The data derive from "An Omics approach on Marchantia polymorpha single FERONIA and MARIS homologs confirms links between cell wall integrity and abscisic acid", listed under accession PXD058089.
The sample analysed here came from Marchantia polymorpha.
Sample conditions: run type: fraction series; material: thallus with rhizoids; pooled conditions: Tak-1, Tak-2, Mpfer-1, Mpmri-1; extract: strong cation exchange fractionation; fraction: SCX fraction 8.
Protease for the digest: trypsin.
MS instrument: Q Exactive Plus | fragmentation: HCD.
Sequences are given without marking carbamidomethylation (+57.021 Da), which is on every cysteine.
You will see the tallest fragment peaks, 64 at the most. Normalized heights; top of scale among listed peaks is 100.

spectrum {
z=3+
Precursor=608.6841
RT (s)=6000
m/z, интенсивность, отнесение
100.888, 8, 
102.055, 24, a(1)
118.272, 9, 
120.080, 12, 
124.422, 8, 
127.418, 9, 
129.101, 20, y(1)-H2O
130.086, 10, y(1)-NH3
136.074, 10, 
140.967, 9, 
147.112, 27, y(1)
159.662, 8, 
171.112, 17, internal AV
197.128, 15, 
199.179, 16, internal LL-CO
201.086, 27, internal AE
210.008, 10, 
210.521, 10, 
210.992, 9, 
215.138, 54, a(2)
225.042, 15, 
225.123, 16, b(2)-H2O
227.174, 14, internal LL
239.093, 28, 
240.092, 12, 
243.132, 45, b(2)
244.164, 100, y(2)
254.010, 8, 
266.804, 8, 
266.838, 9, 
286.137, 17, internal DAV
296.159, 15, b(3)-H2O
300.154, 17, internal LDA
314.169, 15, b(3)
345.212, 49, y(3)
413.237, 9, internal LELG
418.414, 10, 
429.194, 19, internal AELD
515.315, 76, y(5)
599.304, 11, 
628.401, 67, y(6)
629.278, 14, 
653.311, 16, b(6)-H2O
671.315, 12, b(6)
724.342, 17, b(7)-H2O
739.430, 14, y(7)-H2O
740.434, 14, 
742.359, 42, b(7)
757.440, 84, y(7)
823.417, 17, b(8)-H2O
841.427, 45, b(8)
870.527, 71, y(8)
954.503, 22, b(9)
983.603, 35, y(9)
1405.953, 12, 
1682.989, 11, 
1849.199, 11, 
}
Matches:
1. ELAELDAVLLELGLTPK, firm, 99%
Modifications: none; Molecular formula: C83H142N18O27; Calculated mass: 1823.0292 Da; Precursor mass error: +0.7 ppm; Intensity explained: 79%; Cleavages seen: 12 of 16; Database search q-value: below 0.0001; Protein: Uncharacterized protein (AXG93_2508s1210, A0A176WDG1); Protein positions: 215-231; Observed mass: 1823.030 Da